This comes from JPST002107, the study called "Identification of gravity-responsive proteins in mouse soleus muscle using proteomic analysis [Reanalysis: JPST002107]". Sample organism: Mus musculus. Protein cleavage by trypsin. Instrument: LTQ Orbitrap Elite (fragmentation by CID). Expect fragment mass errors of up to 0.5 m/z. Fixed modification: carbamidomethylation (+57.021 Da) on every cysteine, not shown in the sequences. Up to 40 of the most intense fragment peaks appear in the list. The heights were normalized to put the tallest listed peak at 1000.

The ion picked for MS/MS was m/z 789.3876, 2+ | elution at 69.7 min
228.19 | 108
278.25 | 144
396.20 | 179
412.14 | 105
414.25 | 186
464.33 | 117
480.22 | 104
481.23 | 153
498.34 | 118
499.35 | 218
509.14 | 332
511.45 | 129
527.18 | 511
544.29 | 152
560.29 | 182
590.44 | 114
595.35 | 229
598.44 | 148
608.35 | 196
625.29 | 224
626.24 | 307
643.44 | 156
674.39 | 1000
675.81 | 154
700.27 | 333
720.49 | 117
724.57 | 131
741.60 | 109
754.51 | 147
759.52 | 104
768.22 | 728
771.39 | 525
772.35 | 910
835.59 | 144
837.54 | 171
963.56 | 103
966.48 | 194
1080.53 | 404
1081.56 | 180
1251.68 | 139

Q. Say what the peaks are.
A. 278.25 -> y2 | 480.22 -> y4 | 837.54 -> y7 | 966.48 -> y8 | 1080.53 -> y9 | 1251.68 -> y10 | 626.24 -> y10++ | 675.81 -> y11++ | 228.19 -> b2 | 498.34 -> b4 | 741.60 -> b6 | 481.23 -> b4-NH3 | 595.35 -> y5 or b5-NH3

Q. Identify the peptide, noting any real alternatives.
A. {"LNVK(carb)NEELDAMMK": "90%"}

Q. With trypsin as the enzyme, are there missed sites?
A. Missed cleavages: none.

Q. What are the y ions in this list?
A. y2, y4, y7, y8, y9, y10 and y11.

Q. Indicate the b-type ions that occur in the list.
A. b2, b4 and b6.